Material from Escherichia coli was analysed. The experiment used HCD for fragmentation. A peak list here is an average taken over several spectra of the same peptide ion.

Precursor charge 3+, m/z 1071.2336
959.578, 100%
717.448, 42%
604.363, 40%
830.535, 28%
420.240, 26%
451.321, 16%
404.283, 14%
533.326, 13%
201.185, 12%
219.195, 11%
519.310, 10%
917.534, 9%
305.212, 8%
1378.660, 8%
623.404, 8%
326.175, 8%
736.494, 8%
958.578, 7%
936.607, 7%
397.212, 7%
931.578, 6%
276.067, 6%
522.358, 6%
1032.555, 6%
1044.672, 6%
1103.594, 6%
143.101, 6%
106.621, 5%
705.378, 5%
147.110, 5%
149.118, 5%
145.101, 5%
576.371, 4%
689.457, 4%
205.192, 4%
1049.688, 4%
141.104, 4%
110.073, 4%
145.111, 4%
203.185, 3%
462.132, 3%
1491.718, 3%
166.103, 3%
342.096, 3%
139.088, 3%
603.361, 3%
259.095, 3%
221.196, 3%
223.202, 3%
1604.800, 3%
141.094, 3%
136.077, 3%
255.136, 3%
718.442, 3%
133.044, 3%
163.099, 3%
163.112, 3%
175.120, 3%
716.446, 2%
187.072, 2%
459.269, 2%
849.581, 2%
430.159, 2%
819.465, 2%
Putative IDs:
1. (+304.21)-VN(+0.98)GELVDAC(+57.02)DLIEN(+0.98)DAQLSIITAK(+304.21) 99%
Modified residues: an iTRAQ 8-plex tag on the N-terminus, deamidation on N2, carbamidomethylation on C9, deamidation on N14 and an iTRAQ 8-plex tag on K24 | Formula: C124[13C]14H231N33[15N]2O49S | Source protein: Threonine--tRNA ligase (thrS, P0A8M3) | Residues: 40-63
Annotated peaks: [(133.044, "C(cam) immonium"), (305.212, "tag ion"), (404.283, "b1+"), (430.159, "internal N(+0.98)DAQ"), (451.321, "y1+"), (462.132, "internal DAC(+57.02)D"), (519.310, "b2+"), (522.358, "y2+"), (623.404, "y3+"), (705.378, "b4+"), (736.494, "y4+"), (849.581, "y5+"), (917.534, "b6+"), (936.607, "y6+"), (1032.555, "b7+"), (1049.688, "y7+"), (1103.594, "b8+"), (1378.660, "b10+"), (1491.718, "b11+"), (1604.800, "b12+")]